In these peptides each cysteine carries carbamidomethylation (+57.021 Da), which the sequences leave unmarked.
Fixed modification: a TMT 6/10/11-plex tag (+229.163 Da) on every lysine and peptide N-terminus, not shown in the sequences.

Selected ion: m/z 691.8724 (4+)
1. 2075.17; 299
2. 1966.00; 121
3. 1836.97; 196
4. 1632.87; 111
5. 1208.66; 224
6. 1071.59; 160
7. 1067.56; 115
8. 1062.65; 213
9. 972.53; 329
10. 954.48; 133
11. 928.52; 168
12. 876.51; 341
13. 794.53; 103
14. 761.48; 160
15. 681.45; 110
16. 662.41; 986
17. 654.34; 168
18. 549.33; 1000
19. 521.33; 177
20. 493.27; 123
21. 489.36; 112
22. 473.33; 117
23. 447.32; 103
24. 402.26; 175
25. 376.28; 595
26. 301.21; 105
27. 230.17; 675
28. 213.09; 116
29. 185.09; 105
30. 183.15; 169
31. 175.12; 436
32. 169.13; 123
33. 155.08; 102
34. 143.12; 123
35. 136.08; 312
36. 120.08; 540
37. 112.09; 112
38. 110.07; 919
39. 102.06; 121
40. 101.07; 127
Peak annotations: y1 = 175.12, y15 = 1632.87, y17 = 1836.97, y18 = 1966.00, b3 = 549.33, b4 = 662.41, b6 = 928.52, b7^2 = 493.27, a3 = 521.33, imm(E) = 102.06, imm(H) = 110.07, imm(R-NH3) = 112.09, imm(F) = 120.08, imm(Y) = 136.08, intact tag = 230.17
Best match: GYVLHEGFFEASISTIAAPVRDR - 0.90
Formula: C123[13C]4H195N32[15N]O36
Theoretical neutral mass: 2763.4547 Da
Mass error: +2.1 ppm
Bonds covered: 7 of 22
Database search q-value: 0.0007
Source protein: IclR family transcriptional regulator (H16_B0747, Q0K380)
Order taken from the database: G1-V3, F9-D22

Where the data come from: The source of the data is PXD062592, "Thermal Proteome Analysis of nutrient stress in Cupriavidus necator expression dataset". The material is from Cupriavidus necator H16. Sample details: strain: H16; material: cells. Digestion of the proteins employed trypsin. Instrument | Q Exactive. The software merged each recognised isotope cluster into one peak at charge 1.